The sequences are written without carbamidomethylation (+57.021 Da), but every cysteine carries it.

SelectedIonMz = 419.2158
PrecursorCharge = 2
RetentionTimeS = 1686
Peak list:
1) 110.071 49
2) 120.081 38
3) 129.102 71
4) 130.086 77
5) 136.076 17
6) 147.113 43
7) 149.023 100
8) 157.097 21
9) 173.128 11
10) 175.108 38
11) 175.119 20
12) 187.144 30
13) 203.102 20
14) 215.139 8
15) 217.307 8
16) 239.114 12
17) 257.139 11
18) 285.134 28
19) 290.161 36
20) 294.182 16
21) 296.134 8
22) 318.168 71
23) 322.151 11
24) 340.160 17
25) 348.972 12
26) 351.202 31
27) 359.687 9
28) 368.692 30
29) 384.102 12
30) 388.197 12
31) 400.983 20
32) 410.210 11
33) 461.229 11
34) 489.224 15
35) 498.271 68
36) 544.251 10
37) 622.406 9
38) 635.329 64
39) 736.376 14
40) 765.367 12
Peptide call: TTHFGFK
Probability: 99%
PTMs: none; Theoretical neutral mass: 836.4181 Da; Error: -1.2 ppm; Matched intensity: 68%; Bond coverage: 6 of 6; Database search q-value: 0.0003; Protein match: 2-methoxy-6-polyprenyl-1,4-benzoquinol methylase, mitochondrial (COQ5, A0A0F7SMK3); Organism: Phaffia rhodozyma; Observed mass: 836.417 Da
Identified fragments: 147.113 = y1, 294.182 = y2, 351.202 = y3, 498.271 = y4, 635.329 = y5, 318.168 = y5^2+, 736.376 = y6, 368.692 = y6^2+, 203.102 = b2, 340.160 = b3, 544.251 = b5, 129.102 = y1-H2O, 130.086 = y1-NH3, 359.687 = y6-H2O^2+, 322.151 = b3-H2O, 175.108 = a2, 410.210 = prec-H2O^2+, 239.114 = int(TH), 257.139 = int(HF-CO), 285.134 = int(HF), 489.224 = int(HFGF), 110.071 = immonium H, 120.081 = immonium F

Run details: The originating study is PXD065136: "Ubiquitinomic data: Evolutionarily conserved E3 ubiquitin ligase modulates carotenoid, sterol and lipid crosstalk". Organism: Phaffia rhodozyma. Proteins were extracted from 12 h cultures in urea buffer, alkylated with iodoacetamide, digested with trypsin and desalted on C18. K-ε-GG peptides were enriched by antibody. Analysis used nanoLC C18 on a Q Exactive HF-X in positive mode, DDA top20 with HCD. Recorded for this sample: strain: CBS 6938; material: cells; time: 12 h culture; extract: K-ε-GG ubiquitin remnant peptide enrichment. Proteolysis was carried out with trypsin. Mass spectrometer Q Exactive HF-X, fragmentation HCD.